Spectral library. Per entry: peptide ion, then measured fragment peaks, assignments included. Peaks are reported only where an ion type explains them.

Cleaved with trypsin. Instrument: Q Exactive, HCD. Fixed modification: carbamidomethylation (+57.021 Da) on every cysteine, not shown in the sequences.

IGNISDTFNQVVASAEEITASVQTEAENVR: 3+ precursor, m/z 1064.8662
228.134	12	NI internal
259.092	26	EE internal
274.187	14	y2
285.156	33	b3
288.118	11	SAE internal
330.129	15	AEE internal
359.156	15	QTE internal
370.244	11	a4
388.230	22	y3
398.240	13	b4
417.162	17	SAEE internal
517.271	21	y4
588.310	39	y5
600.301	6	b6
717.353	28	y6
818.400	75	y7
928.449	22	y8-18
946.460	100	y8
962.459	12	b9
1045.526	48	y9
1073.496	11	b10-17
1090.517	31	b10
1115.542	6	y10-17
1132.562	96	y10
1172.559	13	b11-17
1189.587	36	b11
1203.596	72	y11
1271.627	10	b12-17
1286.634	6	y12-18
1288.652	31	b12
1304.643	83	y12
1359.689	14	b13
1417.735	19	y13
1546.770	11	y14
1675.815	10	y15
ID confidence: 0.99

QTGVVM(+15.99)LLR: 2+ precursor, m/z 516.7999
72.081	100	imm. V
74.061	3	imm. T
84.045	4	imm. Q-17
86.097	61	imm. L/I
129.102	67	GV-28 internal
157.097	6	GV internal
158.092	2	y1-17
171.149	6	VV-28 internal
175.119	35	y1
199.144	3	VV internal
199.180	4	LL-28 internal
213.087	5	b2-17
227.175	3	LL internal
247.111	5	VM(+15.99) internal
256.165	2	GVV internal
258.145	2	TGV internal
270.109	2	b3-17
271.177	2	y2-17
288.203	16	y2
292.200	5	y5-64^2+
324.199	15	y5^2+
360.195	2	VM(+15.99)L internal
369.177	28	b4-17
401.287	25	y3
468.245	12	b5-17
484.324	27	y4-64
548.322	44	y4
583.393	48	y5-64
615.280	7	b6-17
647.391	66	y5
739.483	4	y7-64
746.458	2	y6
803.479	3	y7
ID confidence: 0.99

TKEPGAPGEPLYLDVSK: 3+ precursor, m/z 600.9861
127.087	7	PG-28 internal
129.102	72	y1-18
130.086	17	y1-17
136.076	50	imm. Y
147.113	26	y1
155.081	47	PG internal
183.149	75	PL-28 internal
209.092	10	EP-18 internal
211.144	39	PL internal
216.134	8	y2-18
226.118	22	PGA internal
227.102	9	EP internal
230.150	26	b2
234.145	39	y2
249.160	16	LY-28 internal
277.154	10	LY internal
284.124	94	EPG internal
333.213	28	y3
341.182	13	b7^2+
355.160	9	EPGA internal
359.192	22	b3
369.693	9	b8^2+
374.207	20	PLY internal
381.176	21	PGEP internal
392.181	25	YLD internal
434.212	11	b9^2+
448.240	30	y4
467.766	73	y8^2+
509.236	30	PGAPGE internal
513.267	12	b5
556.311	9	a6
561.325	36	y5
566.293	18	b6-18
584.304	72	b6
609.324	13	y11^2+
701.387	7	PLYLDV internal
724.387	98	y6
738.378	17	b8
837.471	47	y7
849.411	12	b9-18
867.420	42	b9
934.524	100	y8
1120.588	7	y10
1121.588	8	y10 iso1
ID confidence: 0.99

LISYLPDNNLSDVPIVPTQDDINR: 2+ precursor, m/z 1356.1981
199.180	9	a2
213.087	3	PD internal
223.107	6	SY-28 internal
227.175	11	b2
251.102	8	SY internal
289.161	3	y2
296.196	11	b3-18
314.207	8	b3
327.129	6	PDN internal
346.175	7	ISY-18 internal
364.186	21	ISY internal
402.245	15	y3
441.172	9	PDNN internal
449.275	7	a4
459.259	11	b4-18
477.270	14	b4
517.272	18	y4
554.256	15	PDNNL internal
557.219	2	PTQDD internal
562.359	4	a5
590.355	2	b5
632.299	4	y5
641.290	2	PDNNLS internal
861.410	2	y7
940.449	4	y8-18
941.432	6	y8-17
958.457	100	y8
1057.526	20	y9
1170.605	2	y10
1250.643	4	y11-17
1267.663	85	y11
1366.732	17	y12
1481.757	5	y13
1482.761	7	y13 iso1
1568.789	14	y14
1569.792	15	y14 iso1
1681.871	4	y15
1682.878	5	y15 iso1
1909.963	4	y17
1910.963	6	y17 iso1
2105.022	3	y19-17
2106.016	5	y19-17 iso1
2122.041	22	y19
2123.043	41	y19 iso1
ID confidence: 0.99